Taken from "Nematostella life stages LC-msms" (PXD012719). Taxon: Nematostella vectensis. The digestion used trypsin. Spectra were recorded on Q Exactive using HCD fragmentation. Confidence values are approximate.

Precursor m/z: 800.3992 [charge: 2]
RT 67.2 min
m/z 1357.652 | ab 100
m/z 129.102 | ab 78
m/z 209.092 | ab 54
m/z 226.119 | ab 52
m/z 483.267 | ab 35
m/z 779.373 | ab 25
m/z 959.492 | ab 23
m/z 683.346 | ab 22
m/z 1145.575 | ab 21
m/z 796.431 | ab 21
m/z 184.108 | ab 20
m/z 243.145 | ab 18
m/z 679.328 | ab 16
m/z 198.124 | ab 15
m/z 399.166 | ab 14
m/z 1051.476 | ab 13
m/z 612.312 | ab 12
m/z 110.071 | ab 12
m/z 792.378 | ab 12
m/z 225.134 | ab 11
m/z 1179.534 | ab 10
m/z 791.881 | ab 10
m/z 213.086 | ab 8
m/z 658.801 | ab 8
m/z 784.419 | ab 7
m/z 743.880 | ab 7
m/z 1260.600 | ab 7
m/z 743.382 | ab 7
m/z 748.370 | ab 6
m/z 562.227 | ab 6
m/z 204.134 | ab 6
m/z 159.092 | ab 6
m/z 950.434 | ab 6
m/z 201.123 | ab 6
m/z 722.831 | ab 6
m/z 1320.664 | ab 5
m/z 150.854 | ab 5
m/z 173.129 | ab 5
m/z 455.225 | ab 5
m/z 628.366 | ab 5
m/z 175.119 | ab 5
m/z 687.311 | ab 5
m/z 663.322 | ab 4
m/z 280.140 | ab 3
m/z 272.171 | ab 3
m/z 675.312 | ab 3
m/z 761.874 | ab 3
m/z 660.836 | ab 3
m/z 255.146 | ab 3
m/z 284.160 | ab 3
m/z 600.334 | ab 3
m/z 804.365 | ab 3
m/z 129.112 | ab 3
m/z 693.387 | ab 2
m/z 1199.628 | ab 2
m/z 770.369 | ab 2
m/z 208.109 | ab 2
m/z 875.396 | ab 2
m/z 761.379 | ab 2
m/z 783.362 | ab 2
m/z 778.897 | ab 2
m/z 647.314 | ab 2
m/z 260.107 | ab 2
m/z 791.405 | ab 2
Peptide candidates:
- NKPDWYLAEPNPR	99%
PTMs: none; Calculated mass: 1598.7841 Da; Mass error: -0.2 ppm; Cleavages seen: 11 of 12; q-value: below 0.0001
Peak labels: R immonium = 129.112; W immonium = 159.092; y1 = 175.119; internal PD = 213.086; b2-H2O = 225.134; b2-NH3 = 226.119; b2 = 243.145; y2-NH3 = 255.146; y2 = 272.171; internal PDW = 399.166; b4 = 455.225; y4 = 483.267; internal PDWY = 562.227; y5 = 612.312; internal PDWYL = 675.312; y11++ = 679.328; y6 = 683.346; y12++ = 743.382; y12++ isotope = 743.880; parent-NH3++ = 791.881; parent-NH3++ isotope = 792.378; y7 = 796.431; b6 = 804.365; y8 = 959.492; y9 = 1145.575; y10 = 1260.600; y11 = 1357.652